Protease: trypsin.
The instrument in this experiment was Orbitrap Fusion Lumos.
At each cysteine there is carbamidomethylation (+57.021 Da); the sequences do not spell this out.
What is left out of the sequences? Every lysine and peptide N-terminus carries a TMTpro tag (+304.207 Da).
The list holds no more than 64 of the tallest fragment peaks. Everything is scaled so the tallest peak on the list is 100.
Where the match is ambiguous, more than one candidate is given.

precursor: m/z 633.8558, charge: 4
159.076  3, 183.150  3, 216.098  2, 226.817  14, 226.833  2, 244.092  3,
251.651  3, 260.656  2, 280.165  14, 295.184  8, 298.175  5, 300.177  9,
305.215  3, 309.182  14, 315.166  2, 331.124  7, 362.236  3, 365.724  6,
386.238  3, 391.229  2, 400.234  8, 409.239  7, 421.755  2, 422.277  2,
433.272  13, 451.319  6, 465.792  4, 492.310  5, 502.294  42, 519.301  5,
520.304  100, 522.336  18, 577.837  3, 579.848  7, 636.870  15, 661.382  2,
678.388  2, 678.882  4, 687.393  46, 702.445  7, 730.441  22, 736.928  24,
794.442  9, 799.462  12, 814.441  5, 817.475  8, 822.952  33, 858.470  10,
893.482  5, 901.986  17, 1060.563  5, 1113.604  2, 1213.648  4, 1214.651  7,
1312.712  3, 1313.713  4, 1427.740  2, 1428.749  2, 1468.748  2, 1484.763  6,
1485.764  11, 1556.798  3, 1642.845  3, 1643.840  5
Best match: GASPLSAGDVTNDLSHVRK
ID confidence: firm
PTMs: only the fixed ones
Theoretical neutral mass: 2531.3953 Da
Explained intensity: 75%
Labelled peaks: 159.08 (AS internal), 216.10 (TN internal), 244.09 (AGD internal), 280.17 (SPL-H2O internal), 298.18 (SPL internal), 305.22 (whole tag), 315.17 (VTN internal), 331.12 (TND internal), 362.24 (b1), 422.28 (y4 2+), 433.27 (b2), 451.32 (y1), 465.79 (y5 2+), 492.31 (a3), 502.29 (b3-H2O), 520.30 (b3), 522.34 (y6 2+), 579.85 (y7 2+), 636.87 (y8 2+), 678.39 (y9-H2O 2+), 678.88 (y9-NH3 2+), 687.39 (y9 2+), 702.45 (a5), 730.44 (b5), 736.93 (y10 2+), 794.44 (y11 2+), 799.46 (b6-H2O), 814.44 (y12-NH3 2+), 817.48 (b6), 822.95 (y12 2+), 858.47 (y13 2+), 893.48 (y14-NH3 2+), 901.99 (y14 2+), 1060.56 (b9)